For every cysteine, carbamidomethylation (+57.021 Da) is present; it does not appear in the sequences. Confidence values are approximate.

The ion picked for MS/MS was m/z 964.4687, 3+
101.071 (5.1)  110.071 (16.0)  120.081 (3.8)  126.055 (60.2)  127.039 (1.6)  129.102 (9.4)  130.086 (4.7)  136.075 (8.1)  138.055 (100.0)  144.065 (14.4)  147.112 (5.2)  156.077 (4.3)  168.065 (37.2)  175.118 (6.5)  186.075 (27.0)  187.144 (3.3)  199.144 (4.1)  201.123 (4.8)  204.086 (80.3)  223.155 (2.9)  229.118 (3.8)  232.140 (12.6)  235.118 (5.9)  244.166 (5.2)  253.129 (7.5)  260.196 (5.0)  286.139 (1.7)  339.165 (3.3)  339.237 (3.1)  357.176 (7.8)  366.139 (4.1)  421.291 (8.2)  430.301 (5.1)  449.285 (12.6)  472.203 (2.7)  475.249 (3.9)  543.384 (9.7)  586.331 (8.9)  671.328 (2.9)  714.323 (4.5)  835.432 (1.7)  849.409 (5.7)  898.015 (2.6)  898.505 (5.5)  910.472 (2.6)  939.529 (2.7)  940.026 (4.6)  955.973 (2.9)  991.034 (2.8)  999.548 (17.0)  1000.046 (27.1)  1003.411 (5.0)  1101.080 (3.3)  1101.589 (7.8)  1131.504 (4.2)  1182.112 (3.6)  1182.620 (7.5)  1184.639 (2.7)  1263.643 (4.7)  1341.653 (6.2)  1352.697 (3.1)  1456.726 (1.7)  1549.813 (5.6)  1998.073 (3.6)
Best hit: VVLHPN[+1095.3966]YSQVDIGLIK at M+1 - 0.90
PTMs: an N-glycan of composition HexNAc3Hex3 on N6; Monoisotopic mass: 2889.4006 Da; Bonds covered: 8 of 15; Protein: Haptoglobin (HP, P00738); Taxon: Homo sapiens
Explained peaks: immonium Q = 101.071, immonium H = 110.071, y_1-H2O = 129.102, y_1-NH3 = 130.086, immonium Y = 136.075, HexNAc fragment oxonium = 138.055, HexNAc fragment oxonium = 144.065, y_1 = 147.112, HexNAc-2H2O oxonium = 168.065, HexNAc-H2O oxonium = 186.075, y_3++ = 187.144, b_2 = 199.144, internal DI-CO = 201.123, HexNAc oxonium = 204.086, internal DI = 229.118, internal HP = 235.118, y_2 = 260.196, internal DIG = 286.139, HexHexNAc oxonium = 366.139, a_4 = 421.291, y_4 = 430.301, b_4 = 449.285, y_5 = 543.384, Y0++ = 898.015, b_8 = 910.472, Y1++ = 999.548, Y1++ isotope = 1000.046, Y2++ = 1101.080, Y2++ isotope = 1101.589, Y3++ = 1182.112, Y3++ isotope = 1182.620, Y1 = 1998.073

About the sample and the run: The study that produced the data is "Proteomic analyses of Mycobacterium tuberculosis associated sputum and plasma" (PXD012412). The study's record names Mycobacterium tuberculosis and Homo sapiens. Sample conditions: extract: FASP tryptic digest. Digestion of the proteins employed trypsin. Precursors were fragmented using HCD; instrument: Q Exactive.